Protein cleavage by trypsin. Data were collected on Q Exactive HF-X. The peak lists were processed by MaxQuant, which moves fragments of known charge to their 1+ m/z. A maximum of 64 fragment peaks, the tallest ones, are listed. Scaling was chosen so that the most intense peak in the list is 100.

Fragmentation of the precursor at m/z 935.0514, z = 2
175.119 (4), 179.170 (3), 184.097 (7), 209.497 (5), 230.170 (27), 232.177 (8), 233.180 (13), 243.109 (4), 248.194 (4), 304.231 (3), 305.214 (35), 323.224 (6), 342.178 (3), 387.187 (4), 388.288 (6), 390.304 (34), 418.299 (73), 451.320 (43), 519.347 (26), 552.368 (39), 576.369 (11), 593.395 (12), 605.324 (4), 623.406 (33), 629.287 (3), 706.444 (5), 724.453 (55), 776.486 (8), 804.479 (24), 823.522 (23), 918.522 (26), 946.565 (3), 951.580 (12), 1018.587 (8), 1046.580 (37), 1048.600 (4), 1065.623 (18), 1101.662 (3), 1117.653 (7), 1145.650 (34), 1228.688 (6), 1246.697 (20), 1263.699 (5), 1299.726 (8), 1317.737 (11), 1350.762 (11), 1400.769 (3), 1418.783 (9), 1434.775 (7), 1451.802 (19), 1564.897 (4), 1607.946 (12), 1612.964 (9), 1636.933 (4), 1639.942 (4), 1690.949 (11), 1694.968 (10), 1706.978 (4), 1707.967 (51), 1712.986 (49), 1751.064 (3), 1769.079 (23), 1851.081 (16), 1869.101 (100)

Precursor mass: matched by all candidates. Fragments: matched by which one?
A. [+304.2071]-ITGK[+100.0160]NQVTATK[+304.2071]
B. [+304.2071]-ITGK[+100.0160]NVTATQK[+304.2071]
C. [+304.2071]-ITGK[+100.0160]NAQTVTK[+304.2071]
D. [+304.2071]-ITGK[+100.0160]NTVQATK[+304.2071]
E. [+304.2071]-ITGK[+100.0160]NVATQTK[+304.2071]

A.

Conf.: strong
Annotation: 451.320 y1 | 552.368 y2 | 623.406 y3 | 724.453 y4 | 823.522 y5 | 951.580 y6 | 1065.623 y7 | 1350.762 y9 | 1451.802 y10 | 418.299 b1 | 519.347 b2 | 576.369 b3 | 804.479 b4 | 918.522 b5 | 1046.580 b6 | 1145.650 b7 | 1246.697 b8 | 1317.737 b9 | 1418.783 b10 | 706.444 y4-18 | 1048.600 y7-17 | 1434.775 y10-17 | 1228.688 b8-18 | 1299.726 b9-18 | 1400.769 b10-18 | 390.304 a1 | 776.486 a4 | 1018.587 a6 | 1117.653 a7 | 1869.101 parent | 243.109 int. NQ | 342.178 int. NQV | 387.187 int. TGK[+100.0160] | 305.214 whole tag